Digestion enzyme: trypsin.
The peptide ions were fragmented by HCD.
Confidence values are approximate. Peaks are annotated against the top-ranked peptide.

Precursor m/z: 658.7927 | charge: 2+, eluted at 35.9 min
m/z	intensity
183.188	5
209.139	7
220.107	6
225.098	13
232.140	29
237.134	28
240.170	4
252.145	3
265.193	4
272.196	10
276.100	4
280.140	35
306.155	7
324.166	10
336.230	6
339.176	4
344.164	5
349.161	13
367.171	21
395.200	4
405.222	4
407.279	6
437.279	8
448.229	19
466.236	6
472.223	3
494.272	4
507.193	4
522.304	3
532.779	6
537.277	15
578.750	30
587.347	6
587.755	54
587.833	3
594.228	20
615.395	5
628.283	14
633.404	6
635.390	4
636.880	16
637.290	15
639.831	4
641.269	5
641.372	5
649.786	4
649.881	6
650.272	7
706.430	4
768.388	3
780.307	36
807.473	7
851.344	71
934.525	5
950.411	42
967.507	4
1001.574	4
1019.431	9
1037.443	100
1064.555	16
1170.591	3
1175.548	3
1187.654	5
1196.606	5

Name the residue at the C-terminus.
R (arginine).

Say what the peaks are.
225.10 = HS internal | 232.14 = y2 | 252.15 = a2 | 280.14 = b2 | 306.16 = HSV-H2O internal | 324.17 = HSV internal | 339.18 = a3 | 349.16 = b3-H2O | 367.17 = b3 | 395.20 = HSVA internal | 448.23 = b4-H2O | 466.24 = b4 | 507.19 = y4 | 537.28 = b5 | 578.75 = y10-H2O++ | 587.76 = y10++ | 594.23 = y5 | 649.79 = precursor-H2O++ | 650.27 = precursor-NH3++ | 780.31 = y6 | 851.34 = y7 | 950.41 = y8 | 1019.43 = y9-H2O | 1037.44 = y9

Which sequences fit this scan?
(carb)-VHSVAWSC(cam)DGR
Confidence: 99%

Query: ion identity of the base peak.
At m/z 1037.443: y9, corresponding to the last 9 residues (SVAWSCDGR), charge 1+.